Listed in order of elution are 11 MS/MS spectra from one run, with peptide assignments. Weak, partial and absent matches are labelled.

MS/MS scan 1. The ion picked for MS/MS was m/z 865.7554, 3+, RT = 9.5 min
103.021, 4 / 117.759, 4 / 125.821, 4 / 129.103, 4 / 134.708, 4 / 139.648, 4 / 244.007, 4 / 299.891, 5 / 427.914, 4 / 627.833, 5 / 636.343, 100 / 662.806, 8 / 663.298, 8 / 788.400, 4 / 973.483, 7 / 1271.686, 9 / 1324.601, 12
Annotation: 627.833 -> y10-NH3 2+; 636.343 -> y10 2+; 1271.686 -> y10; 1324.601 -> b12
Peptide: QSFYNGLVNDGENTAIM(+15.99)KERHR (60%)

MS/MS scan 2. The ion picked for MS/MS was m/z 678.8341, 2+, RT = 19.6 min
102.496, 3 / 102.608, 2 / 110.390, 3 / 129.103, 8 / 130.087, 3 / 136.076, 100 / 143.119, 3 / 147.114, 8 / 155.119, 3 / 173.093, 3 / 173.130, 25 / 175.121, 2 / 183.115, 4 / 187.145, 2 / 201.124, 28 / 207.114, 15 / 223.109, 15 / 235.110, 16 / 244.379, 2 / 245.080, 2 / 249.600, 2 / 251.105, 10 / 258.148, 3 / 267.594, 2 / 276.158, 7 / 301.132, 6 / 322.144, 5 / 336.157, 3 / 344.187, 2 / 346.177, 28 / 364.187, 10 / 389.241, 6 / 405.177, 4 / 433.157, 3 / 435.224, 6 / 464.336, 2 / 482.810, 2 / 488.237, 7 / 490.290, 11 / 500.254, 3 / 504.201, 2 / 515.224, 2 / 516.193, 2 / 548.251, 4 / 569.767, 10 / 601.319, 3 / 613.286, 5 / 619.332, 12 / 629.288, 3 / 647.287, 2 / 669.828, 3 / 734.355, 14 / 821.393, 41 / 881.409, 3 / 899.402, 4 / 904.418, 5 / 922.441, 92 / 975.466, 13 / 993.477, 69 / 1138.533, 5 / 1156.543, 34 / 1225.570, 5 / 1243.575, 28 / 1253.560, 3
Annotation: 129.103 -> y1-H2O; 130.087 -> y1-NH3; 136.076 -> immonium Y; 147.114 -> y1; 173.093 -> int AT; 173.130 -> a2; 183.115 -> b2-H2O; 201.124 -> b2; 207.114 -> int YA-CO; 223.109 -> int SY-CO; 235.110 -> int YA; 245.080 -> int DE; 251.105 -> int SY; 258.148 -> y2-H2O; 276.158 -> y2; 322.144 -> int SYA; 336.157 -> int YAT; 346.177 -> b3-H2O; 364.187 -> b3; 389.241 -> y3; 433.157 -> int TSDE; 435.224 -> b4; 488.237 -> y9-H2O 2+; 490.290 -> y4; 569.767 -> y10-H2O 2+; 601.319 -> y5-H2O; 613.286 -> y11-H2O 2+; 619.332 -> y5; 669.828 -> p-H2O 2+; 734.355 -> y6; 821.393 -> y7; 922.441 -> y8; 975.466 -> y9-H2O; 993.477 -> y9; 1138.533 -> y10-H2O; 1156.543 -> y10; 1225.570 -> y11-H2O; 1243.575 -> y11
Peptide: LSYATSDETLEK (99%)

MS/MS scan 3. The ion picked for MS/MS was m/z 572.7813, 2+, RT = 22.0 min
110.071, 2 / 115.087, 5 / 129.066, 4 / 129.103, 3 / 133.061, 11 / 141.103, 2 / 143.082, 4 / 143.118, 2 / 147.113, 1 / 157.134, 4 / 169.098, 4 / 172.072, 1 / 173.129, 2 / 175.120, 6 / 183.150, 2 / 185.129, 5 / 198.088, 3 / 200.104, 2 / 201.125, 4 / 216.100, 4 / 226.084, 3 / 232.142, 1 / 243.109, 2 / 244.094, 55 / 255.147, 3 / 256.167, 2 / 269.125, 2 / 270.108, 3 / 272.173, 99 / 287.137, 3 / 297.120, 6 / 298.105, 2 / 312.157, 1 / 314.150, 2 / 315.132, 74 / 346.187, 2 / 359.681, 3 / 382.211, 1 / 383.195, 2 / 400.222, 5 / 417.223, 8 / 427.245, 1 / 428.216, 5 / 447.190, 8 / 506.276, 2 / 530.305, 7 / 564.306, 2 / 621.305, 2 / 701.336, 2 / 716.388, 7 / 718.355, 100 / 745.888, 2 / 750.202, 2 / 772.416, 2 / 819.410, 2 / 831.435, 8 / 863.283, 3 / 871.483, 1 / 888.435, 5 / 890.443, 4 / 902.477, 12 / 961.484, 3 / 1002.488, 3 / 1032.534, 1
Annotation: 115.087 -> a2; 143.082 -> b2; 175.120 -> y1; 232.142 -> y2; 297.120 -> b4-NH3; 314.150 -> b4; 346.187 -> y3; 417.223 -> y4; 530.305 -> y5; 716.388 -> y6; 888.435 -> y8; 1002.488 -> y9
Peptide: AANGDWLANGR (90%)
Probable second peptide in the scan: LAAATPDFSPR [z=2] - 185.129 -> b2; 256.167 -> b3; 272.173 -> y2; 506.276 -> y4; 621.305 -> y5; 718.355 -> y6; 819.410 -> y7; 890.443 -> y8; 961.484 -> y9

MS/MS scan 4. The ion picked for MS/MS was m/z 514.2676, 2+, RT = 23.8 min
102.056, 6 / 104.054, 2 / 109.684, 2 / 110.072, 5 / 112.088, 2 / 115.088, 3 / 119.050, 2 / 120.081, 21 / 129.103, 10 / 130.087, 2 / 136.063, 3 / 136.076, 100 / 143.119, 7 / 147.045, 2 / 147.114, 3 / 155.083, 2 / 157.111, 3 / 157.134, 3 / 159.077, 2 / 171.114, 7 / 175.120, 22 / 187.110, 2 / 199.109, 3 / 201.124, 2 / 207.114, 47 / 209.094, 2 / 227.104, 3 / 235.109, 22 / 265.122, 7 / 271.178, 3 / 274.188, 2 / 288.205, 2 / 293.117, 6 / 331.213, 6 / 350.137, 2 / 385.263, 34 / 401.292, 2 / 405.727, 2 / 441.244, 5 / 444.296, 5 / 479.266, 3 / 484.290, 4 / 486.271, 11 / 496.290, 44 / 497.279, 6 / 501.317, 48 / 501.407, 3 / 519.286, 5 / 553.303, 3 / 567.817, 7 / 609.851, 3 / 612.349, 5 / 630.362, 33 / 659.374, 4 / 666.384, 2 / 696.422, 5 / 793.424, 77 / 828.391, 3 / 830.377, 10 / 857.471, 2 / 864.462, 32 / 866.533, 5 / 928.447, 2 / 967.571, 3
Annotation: 102.056 -> immonium E; 112.088 -> immonium R-NH3; 136.076 -> immonium Y; 143.119 -> int GL-CO; 157.111 -> y1-H2O; 171.114 -> int GL; 175.120 -> y1; 207.114 -> a2; 235.109 -> b2; 265.122 -> int YE-CO; 274.188 -> y2; 293.117 -> int YE; 331.213 -> y3; 350.137 -> int YEG; 444.296 -> y4; 484.290 -> y5-NH3; 501.317 -> y5; 612.349 -> y6-H2O; 630.362 -> y6; 793.424 -> y7; 864.462 -> y8
Peptide: YAYEGLGVR (99%)

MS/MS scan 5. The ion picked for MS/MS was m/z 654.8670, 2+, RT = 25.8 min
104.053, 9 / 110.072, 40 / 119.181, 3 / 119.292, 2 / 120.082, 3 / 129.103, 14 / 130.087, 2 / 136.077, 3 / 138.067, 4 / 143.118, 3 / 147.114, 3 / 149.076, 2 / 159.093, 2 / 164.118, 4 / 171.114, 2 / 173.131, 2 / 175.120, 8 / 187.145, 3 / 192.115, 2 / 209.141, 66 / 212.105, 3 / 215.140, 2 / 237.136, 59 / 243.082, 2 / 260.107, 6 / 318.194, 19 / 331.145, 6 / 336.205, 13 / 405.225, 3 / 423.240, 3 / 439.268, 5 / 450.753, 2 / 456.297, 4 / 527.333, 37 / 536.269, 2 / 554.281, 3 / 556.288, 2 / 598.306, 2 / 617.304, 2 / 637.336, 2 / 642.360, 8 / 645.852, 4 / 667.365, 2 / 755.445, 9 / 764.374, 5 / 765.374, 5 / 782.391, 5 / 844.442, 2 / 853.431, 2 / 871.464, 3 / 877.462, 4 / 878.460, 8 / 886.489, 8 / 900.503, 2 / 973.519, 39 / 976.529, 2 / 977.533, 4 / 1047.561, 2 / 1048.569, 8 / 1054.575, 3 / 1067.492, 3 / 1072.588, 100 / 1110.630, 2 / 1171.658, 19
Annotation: 104.053 -> immonium M; 110.072 -> immonium H; 175.120 -> y1; 209.141 -> a2; 237.136 -> b2; 318.194 -> b3-H2O; 336.205 -> b3; 405.225 -> b4-H2O; 423.240 -> b4; 439.268 -> y4-NH3; 456.297 -> y4; 527.333 -> y5; 536.269 -> b5-H2O; 554.281 -> b5; 642.360 -> y6; 645.852 -> p-H2O 2+; 667.365 -> b6; 755.445 -> y7; 764.374 -> b7-H2O; 782.391 -> b7; 853.431 -> b8; 886.489 -> y8; 973.519 -> y9; 1054.575 -> y10-H2O; 1072.588 -> y10; 1171.658 -> y11
Peptide: HVVSMLDAPALR (90%)

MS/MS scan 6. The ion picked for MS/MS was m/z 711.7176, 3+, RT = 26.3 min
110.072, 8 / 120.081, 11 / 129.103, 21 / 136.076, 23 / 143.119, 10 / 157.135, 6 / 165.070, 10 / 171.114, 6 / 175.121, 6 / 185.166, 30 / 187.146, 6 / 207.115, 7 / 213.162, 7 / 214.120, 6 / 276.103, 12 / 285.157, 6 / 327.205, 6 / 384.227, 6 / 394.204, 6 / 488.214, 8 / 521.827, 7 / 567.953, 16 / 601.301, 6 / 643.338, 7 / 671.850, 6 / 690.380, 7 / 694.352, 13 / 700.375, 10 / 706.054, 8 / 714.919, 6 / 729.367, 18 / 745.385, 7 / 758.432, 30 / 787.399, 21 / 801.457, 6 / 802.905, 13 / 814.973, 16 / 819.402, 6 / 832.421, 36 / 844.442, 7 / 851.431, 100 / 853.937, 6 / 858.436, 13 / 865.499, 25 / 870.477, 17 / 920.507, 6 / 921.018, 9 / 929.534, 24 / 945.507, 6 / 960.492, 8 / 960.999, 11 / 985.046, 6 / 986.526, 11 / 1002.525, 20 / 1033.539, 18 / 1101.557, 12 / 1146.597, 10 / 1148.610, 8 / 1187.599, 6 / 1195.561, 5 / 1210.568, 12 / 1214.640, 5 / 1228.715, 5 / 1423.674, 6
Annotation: 175.121 -> y1; 276.103 -> b2; 521.827 -> y9 2+; 706.054 -> p-NH3 3+; 714.919 -> y13 2+; 758.432 -> y14 2+; 801.457 -> y7; 814.973 -> y15 2+; 865.499 -> y16 2+; 920.507 -> y17-H2O 2+; 921.018 -> y17-NH3 2+; 929.534 -> y17 2+; 985.046 -> y18-NH3 2+; 1228.715 -> y11
Peptide: M(+15.99)QQTISTVADIKQKIEAGR (99%)

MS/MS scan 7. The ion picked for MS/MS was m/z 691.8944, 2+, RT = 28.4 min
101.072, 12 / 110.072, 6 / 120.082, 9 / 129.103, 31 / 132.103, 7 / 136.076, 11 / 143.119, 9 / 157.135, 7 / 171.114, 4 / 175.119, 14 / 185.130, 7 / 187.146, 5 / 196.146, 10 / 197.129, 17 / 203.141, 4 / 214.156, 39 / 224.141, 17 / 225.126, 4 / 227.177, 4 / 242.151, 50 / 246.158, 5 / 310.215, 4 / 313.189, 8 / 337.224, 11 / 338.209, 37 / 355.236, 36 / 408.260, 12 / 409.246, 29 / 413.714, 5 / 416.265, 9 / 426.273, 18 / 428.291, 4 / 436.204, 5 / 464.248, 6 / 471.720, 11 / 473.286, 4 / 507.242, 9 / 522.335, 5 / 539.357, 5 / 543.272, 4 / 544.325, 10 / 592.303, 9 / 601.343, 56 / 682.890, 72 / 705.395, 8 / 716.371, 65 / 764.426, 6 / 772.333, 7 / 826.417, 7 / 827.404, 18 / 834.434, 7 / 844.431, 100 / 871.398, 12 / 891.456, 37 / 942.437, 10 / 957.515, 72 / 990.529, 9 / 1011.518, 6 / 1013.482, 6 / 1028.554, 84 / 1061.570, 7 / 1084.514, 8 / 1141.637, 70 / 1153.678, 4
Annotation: 101.072 -> a1; 143.119 -> int GL-CO; 157.135 -> int LA-CO; 171.114 -> int GL; 175.119 -> y1; 185.130 -> int LA; 214.156 -> a2; 224.141 -> b2-H2O; 225.126 -> b2-NH3; 227.177 -> int LL; 242.151 -> b2; 246.158 -> y2; 313.189 -> int ALQ; 337.224 -> b3-H2O; 338.209 -> b3-NH3; 355.236 -> b3; 408.260 -> b4-H2O; 409.246 -> b4-NH3; 413.714 -> y9-H2O 2+; 416.265 -> y4; 426.273 -> b4; 522.335 -> b5-NH3; 539.357 -> b5; 544.325 -> y6; 601.343 -> y7; 682.890 -> p-H2O 2+; 716.371 -> y8; 826.417 -> y9-H2O; 827.404 -> y9-NH3; 844.431 -> y9; 957.515 -> y10; 1011.518 -> y11-NH3; 1028.554 -> y11; 1141.637 -> y12
Peptide: QLLALQDGGAGLAR (99%)

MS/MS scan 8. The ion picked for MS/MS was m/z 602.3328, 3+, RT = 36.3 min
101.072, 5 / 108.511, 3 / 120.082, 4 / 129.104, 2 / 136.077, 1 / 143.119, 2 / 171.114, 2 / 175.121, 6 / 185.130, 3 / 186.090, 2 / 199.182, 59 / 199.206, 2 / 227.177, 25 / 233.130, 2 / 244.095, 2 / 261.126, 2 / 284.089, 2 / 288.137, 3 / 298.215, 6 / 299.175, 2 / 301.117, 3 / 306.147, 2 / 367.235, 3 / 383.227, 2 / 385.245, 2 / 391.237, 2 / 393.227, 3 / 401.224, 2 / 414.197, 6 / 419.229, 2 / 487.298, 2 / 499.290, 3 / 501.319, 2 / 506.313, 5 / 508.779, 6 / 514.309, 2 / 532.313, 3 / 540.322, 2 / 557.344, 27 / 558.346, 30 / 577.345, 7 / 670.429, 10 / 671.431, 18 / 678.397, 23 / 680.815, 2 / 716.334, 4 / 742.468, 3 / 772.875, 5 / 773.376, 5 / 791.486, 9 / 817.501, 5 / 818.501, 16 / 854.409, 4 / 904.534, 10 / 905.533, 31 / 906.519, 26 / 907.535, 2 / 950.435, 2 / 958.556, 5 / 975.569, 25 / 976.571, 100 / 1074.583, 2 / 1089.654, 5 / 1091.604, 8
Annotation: 101.072 -> a1; 175.121 -> y1; 501.319 -> y5; 514.309 -> y11 2+; 671.431 -> y7; 678.397 -> y14 2+; 742.468 -> y8; 950.435 -> b9
Peptide: QSHPQAETALAAVLAAAR (90%)
Probable second peptide in the scan: IIASFLPTAIR [z=2] - 227.177 -> b2; 298.215 -> b3; 557.344 -> y5; 670.429 -> y6; 817.501 -> y7; 904.534 -> y8; 975.569 -> y9

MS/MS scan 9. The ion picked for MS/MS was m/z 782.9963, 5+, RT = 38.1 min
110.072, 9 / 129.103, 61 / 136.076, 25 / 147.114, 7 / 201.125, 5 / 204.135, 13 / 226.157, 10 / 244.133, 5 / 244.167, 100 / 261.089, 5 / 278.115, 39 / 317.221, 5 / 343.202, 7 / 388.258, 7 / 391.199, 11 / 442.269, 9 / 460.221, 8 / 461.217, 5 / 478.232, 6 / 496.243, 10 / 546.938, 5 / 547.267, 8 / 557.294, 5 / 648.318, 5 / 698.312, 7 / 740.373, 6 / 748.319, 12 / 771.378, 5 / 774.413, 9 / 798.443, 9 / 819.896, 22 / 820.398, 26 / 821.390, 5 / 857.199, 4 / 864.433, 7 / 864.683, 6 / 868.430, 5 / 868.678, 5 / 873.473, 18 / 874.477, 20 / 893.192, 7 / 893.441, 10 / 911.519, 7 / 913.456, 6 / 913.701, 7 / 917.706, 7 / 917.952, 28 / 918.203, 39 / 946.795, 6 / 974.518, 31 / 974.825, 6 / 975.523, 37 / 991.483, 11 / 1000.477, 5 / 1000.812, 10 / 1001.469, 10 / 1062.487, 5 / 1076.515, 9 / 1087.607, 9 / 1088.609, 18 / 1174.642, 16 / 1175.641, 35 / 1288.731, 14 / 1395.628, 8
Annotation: 110.072 -> immonium H; 129.103 -> y1-H2O; 136.076 -> immonium Y; 147.114 -> y1; 226.157 -> y2-H2O; 244.167 -> y2; 343.202 -> b3; 442.269 -> b4; 496.243 -> y9 2+; 546.938 -> y16 3+; 547.267 -> y16 3+ isotope; 557.294 -> b5; 771.378 -> y15 2+; 798.443 -> b8; 819.896 -> y16 2+; 820.398 -> y16 2+ isotope; 911.519 -> b9; 991.483 -> y9; 1000.812 -> y26 3+
Peptide: VDKVDLGAIYEDVKYSWYKPGADGLHPYDGVTDPK (90%)
Probable second peptide in the scan: YNLSLTGDDVVALGK [z=2] - 204.135 -> y2; 278.115 -> b2; 317.221 -> y3; 388.258 -> y4; 391.199 -> b3; 478.232 -> b4; 873.473 -> y9; 974.518 -> y10; 1087.607 -> y11; 1174.642 -> y12

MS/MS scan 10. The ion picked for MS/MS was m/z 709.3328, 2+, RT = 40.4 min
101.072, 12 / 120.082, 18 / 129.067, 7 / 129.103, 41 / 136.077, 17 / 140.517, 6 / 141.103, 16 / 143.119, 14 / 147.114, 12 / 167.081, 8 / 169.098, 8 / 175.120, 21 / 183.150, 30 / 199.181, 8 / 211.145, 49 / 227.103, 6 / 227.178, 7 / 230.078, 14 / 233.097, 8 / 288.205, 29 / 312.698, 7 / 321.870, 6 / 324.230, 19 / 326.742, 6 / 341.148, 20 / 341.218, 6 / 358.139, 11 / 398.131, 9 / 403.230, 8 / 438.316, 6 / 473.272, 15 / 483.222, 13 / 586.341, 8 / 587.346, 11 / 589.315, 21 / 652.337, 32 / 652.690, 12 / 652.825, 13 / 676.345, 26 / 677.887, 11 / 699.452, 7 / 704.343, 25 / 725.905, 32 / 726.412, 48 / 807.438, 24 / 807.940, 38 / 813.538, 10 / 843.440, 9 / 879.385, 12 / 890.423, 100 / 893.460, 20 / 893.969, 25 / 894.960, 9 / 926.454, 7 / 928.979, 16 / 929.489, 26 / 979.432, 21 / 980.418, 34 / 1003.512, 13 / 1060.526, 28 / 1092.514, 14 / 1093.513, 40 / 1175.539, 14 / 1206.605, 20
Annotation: 101.072 -> a2; 129.067 -> b2; 175.120 -> y1; 288.205 -> y2; 358.139 -> b4; 398.131 -> b5-NH3; 403.230 -> y3; 589.315 -> y4; 704.343 -> y5; 890.423 -> y6; 1003.512 -> y7; 1060.526 -> y8
Peptide: GANDGIWDWDLR (99%)

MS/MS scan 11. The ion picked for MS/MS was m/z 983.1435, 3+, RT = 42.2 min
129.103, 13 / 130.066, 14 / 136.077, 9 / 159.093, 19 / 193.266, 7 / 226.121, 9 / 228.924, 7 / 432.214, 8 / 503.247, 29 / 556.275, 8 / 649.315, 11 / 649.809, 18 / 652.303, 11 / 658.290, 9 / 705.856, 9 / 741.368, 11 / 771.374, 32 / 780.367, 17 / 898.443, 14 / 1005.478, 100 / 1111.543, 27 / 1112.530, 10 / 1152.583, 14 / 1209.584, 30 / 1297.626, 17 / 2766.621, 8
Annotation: 136.077 -> immonium Y; 159.093 -> immonium W; 226.121 -> int PQ; 432.214 -> y3; 503.247 -> y9 2+; 556.275 -> b10 2+; 649.315 -> b11 2+; 652.303 -> y5; 658.290 -> b6; 705.856 -> b12 2+; 741.368 -> b13 2+; 771.374 -> b7; 780.367 -> y7; 898.443 -> b16 2+; 1005.478 -> y9; 1111.543 -> b10; 1209.584 -> y11; 1297.626 -> b11
Peptide: TSANHFLPGWWLAEQGFPQGAGYQER (90%)

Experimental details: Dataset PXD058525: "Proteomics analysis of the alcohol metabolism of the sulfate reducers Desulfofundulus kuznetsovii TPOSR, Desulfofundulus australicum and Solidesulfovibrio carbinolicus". The sample: material: cells; genotype: wild type; treatment: electron donor: methanol; dose: 20 mM; medium: sulfate basal medium with cobalt and vitamin B12; time: mid-exponential phase. The sample was digested using trypsin. Measured on Orbitrap Exploris 480 (HCD).